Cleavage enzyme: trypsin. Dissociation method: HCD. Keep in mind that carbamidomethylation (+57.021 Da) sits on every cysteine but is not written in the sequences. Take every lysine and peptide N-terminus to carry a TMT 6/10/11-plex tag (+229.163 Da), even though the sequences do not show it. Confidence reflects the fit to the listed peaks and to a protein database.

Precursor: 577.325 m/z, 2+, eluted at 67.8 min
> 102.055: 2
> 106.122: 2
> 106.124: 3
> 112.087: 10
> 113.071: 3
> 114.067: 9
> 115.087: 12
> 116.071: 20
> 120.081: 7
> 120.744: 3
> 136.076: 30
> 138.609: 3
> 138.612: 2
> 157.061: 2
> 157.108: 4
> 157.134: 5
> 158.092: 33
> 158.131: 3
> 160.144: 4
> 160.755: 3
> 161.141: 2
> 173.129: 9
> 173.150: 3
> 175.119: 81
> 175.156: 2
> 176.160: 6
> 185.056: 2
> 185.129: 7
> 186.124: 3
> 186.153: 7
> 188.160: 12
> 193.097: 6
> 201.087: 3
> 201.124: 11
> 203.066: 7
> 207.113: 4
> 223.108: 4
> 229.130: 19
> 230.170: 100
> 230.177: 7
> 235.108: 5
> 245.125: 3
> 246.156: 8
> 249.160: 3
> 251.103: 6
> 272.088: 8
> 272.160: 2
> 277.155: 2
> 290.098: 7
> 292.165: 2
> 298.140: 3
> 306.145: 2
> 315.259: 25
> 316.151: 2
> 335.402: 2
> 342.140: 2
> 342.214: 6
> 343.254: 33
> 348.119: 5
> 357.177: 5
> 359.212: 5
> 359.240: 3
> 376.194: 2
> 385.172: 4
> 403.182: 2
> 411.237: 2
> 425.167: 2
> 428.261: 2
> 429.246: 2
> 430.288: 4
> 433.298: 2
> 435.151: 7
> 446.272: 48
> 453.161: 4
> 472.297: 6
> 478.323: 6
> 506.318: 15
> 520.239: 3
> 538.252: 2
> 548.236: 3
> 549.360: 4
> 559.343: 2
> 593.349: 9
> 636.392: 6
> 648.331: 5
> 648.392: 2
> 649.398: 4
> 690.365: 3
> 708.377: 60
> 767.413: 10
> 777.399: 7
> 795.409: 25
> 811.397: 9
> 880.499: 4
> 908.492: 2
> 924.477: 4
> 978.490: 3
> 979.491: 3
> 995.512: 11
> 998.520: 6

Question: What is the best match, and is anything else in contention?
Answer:
1. LYSDSLAR 99%

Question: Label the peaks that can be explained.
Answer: Imm-R-NH3 112.09, Imm-Y 136.08, y1-H2O 157.11, int LA-CO 157.13, y1-NH3 158.09, int SL-CO 173.13, y1 175.12, int SD-H2O 185.06, int LA 185.13, int SL 201.12, int SD 203.07, int YS-CO 223.11, y2-NH3 229.13, tag ion 230.17, y2 246.16, int YS 251.10, int SDS-H2O 272.09, int SLA 272.16, int SDS 290.10, int DSL-H2O 298.14, a1 315.26, int DSL 316.15, y3-NH3 342.21, b1 343.25, y3 359.24, int SDSL 403.18, y4-H2O 428.26, y4-NH3 429.25, y4 446.27, int YSDS 453.16, a2 478.32, b2 506.32, b3 593.35, y6 648.33, b4-H2O 690.37, b4 708.38, a5 767.41, b5-H2O 777.40, b5 795.41, y7 811.40, a6 880.50, b6 908.49

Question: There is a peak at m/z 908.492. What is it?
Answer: The identity of the m/z 908.492 peak is b6: the first 6 residues (LYSDSL), charge 1+.

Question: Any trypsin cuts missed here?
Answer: Count: 0.

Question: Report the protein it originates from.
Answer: Rab GDP dissociation inhibitor (Gdi, Q24349), residues 211 to 218.

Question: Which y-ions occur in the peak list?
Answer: y1, y2, y3, y4, y6 and y7.